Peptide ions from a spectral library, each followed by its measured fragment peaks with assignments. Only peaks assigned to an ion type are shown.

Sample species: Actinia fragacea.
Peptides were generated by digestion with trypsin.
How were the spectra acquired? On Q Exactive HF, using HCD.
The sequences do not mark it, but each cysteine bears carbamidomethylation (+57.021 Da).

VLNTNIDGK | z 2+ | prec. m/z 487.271
129.103 328 y1-H2O
130.086 60 y1-NH3
147.113 125 y1
185.165 999 a2
186.124 41 y2-H2O
204.135 207 y2
213.160 264 b2
286.140 39 internal-IDG
319.161 225 y3
330.141 101 internal-NTN
414.234 36 y4-H2O
432.245 112 y4
443.223 62 internal-LNTN
546.288 128 y5
647.335 202 y6
743.366 101 y7-H2O
744.353 184 y7-NH3
761.378 727 y7
857.438 46 y8-NH3
874.463 211 y8
Match confidence: near certain, 99%

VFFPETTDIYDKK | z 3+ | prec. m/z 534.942
102.055 60 immonium E
120.081 999 immonium F
129.103 314 y1-H2O
130.087 82 y1-NH3
136.076 268 immonium Y
147.113 164 y1
219.149 413 a2
247.144 230 b2
275.208 179 y2
544.224 72 internal-PETTD
553.299 95 y4
605.303 249 y10++
666.381 59 y5
678.836 53 y11++
882.455 73 y7
983.504 181 y8
1112.543 83 y9
1209.601 79 y10
Match confidence: near certain, 99%